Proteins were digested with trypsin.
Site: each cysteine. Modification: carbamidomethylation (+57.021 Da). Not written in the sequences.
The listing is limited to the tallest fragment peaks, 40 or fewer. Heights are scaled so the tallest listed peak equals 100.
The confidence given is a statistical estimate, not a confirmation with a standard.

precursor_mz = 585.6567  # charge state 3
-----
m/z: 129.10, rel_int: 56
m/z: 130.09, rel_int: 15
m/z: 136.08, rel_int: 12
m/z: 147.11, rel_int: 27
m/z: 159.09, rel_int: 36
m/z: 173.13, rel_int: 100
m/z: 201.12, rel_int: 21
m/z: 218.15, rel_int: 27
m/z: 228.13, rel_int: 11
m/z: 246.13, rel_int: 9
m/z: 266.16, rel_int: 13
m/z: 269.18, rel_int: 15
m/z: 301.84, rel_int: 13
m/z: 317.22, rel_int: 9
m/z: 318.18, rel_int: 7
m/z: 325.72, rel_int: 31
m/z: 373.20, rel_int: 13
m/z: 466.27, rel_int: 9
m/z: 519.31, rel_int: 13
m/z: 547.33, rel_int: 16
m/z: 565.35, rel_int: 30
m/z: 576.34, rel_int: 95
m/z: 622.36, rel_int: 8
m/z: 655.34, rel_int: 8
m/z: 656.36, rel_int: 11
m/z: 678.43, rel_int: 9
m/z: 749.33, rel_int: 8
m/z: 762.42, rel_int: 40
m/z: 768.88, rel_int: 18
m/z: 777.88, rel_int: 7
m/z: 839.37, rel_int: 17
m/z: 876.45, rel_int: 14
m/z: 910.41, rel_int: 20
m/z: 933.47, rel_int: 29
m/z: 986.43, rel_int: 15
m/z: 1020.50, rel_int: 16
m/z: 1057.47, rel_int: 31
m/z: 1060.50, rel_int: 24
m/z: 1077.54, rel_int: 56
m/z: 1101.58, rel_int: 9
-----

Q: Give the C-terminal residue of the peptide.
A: That is lysine (K).

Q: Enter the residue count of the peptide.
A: Residues: 17.

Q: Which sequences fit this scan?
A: HKVTVIGSGNWGTTVAK
Confidence in the match: very strong, 99%

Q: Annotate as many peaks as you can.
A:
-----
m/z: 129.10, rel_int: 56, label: y1-H2O
m/z: 130.09, rel_int: 15, label: y1-NH3
m/z: 136.08, rel_int: 12, label: ?
m/z: 147.11, rel_int: 27, label: y1
m/z: 159.09, rel_int: 36, label: W immonium
m/z: 173.13, rel_int: 100, label: ?
m/z: 201.12, rel_int: 21, label: y2-NH3
m/z: 218.15, rel_int: 27, label: y2
m/z: 228.13, rel_int: 11, label: ?
m/z: 246.13, rel_int: 9, label: ?
m/z: 266.16, rel_int: 13, label: b2
m/z: 269.18, rel_int: 15, label: ?
m/z: 301.84, rel_int: 13, label: ?
m/z: 317.22, rel_int: 9, label: y3
m/z: 318.18, rel_int: 7, label: ?
m/z: 325.72, rel_int: 31, label: ?
m/z: 373.20, rel_int: 13, label: y7-NH3^2
m/z: 466.27, rel_int: 9, label: b4
m/z: 519.31, rel_int: 13, label: y5
m/z: 547.33, rel_int: 16, label: b5-H2O
m/z: 565.35, rel_int: 30, label: b5
m/z: 576.34, rel_int: 95, label: y6
m/z: 622.36, rel_int: 8, label: ?
m/z: 655.34, rel_int: 8, label: ?
m/z: 656.36, rel_int: 11, label: ?
m/z: 678.43, rel_int: 9, label: b6
m/z: 749.33, rel_int: 8, label: ?
m/z: 762.42, rel_int: 40, label: y7
m/z: 768.88, rel_int: 18, label: ?
m/z: 777.88, rel_int: 7, label: ?
m/z: 839.37, rel_int: 17, label: ?
m/z: 876.45, rel_int: 14, label: y8
m/z: 910.41, rel_int: 20, label: ?
m/z: 933.47, rel_int: 29, label: y9
m/z: 986.43, rel_int: 15, label: ?
m/z: 1020.50, rel_int: 16, label: y10
m/z: 1057.47, rel_int: 31, label: ?
m/z: 1060.50, rel_int: 24, label: y11-NH3
m/z: 1077.54, rel_int: 56, label: y11
m/z: 1101.58, rel_int: 9, label: ?
-----

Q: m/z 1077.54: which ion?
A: For m/z 1077.54, the assignment is y11: the last 11 residues (GSGNWGTTVAK), charge 1+.